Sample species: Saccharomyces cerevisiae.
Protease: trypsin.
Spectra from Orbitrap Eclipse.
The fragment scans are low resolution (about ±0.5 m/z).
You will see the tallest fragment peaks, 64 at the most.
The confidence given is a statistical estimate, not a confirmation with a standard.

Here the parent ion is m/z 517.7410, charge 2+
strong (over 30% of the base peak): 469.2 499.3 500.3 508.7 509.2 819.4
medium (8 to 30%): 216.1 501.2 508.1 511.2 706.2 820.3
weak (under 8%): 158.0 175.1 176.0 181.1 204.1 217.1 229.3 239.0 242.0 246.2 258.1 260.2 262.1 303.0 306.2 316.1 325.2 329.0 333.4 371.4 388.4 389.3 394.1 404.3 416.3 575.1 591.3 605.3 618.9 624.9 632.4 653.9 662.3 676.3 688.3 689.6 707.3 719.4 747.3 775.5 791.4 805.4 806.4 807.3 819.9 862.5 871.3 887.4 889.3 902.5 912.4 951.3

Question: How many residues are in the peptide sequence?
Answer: 10 residues long.

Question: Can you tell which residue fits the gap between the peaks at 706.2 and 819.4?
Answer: gap=113.2; residue=leucine or isoleucine (L/I); residue mass=113.1

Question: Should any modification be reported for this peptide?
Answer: Negative.

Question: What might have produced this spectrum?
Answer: {"SQIDNSGADK": "confident, 98%"}

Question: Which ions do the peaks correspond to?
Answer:
262.1  y2
591.3  y6
706.2  y7
819.4  y8
216.1  b2
688.3  y7-H2O
871.3  b9-NH3
416.3  a4
509.2  precursor-H2O^2
707.3  y7 isotope

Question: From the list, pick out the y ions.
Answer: y2, y6, y7 and y8.

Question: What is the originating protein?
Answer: Putative ATP-dependent RNA helicase YLR419W (YLR419W, Q06698), residues 1413 to 1422.